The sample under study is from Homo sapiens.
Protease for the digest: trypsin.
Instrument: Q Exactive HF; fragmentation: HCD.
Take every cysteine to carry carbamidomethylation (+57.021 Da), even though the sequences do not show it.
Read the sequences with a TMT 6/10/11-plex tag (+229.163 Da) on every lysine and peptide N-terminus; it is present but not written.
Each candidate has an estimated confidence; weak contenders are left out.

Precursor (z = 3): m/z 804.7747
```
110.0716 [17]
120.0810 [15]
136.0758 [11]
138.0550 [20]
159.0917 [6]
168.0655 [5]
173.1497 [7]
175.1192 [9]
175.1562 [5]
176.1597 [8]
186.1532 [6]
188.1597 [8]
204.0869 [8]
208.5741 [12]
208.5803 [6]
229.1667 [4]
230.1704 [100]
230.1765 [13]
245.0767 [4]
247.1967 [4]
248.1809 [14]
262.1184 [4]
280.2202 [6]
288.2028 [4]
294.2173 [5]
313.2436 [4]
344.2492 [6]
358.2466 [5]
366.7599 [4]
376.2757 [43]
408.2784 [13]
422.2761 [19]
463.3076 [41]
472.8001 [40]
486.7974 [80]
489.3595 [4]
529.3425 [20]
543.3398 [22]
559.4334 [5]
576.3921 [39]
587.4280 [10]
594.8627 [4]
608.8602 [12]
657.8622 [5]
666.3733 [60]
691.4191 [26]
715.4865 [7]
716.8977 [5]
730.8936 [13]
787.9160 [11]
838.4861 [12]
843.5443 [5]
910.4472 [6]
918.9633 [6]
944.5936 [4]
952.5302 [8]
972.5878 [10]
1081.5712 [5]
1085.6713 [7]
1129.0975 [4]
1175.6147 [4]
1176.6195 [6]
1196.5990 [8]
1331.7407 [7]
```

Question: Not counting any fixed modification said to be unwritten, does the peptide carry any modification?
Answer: Negative.

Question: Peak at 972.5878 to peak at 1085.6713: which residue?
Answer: The gap comes to 113.0835. The residue that fits is leucine or isoleucine (L/I), residue mass 113.0841.

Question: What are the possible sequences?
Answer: KQQELMDENFDLSK (prob. 99%)

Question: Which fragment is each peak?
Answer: {"376.2757": "y1", "463.3076": "y2", "576.3921": "y3", "691.4191": "y4", "838.4861": "y5", "952.5302": "y6", "1081.5712": "y7", "1196.5990": "y8", "587.4280": "b1", "294.2173": "b1^2", "715.4865": "b2", "358.2466": "b2^2", "843.5443": "b3", "422.2761": "b3^2", "972.5878": "b4", "486.7974": "b4^2", "1085.6713": "b5", "543.3398": "b5^2", "608.8602": "b6^2", "1331.7407": "b7", "666.3733": "b7^2", "730.8936": "b8^2", "787.9160": "b9^2", "918.9633": "b11^2", "657.8622": "b7-NH3^2", "910.4472": "b11-NH3^2", "559.4334": "a1", "944.5936": "a4", "245.0767": "int(DE)", "262.1184": "int(NF)", "120.0810": "immonium F", "230.1704": "tag ion"}

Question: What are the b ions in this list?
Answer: b1, b2, b3, b4, b5, b6, b7, b8, b9 and b11.

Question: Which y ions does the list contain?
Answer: y1, y2, y3, y4, y5, y6, y7 and y8.

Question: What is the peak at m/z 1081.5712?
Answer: Ion: y7. m/z: 1081.5712. Corresponds to the last 7 residues (ENFDLSK), charge 1+.

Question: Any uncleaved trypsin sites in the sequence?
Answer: It contains 1, located after K1.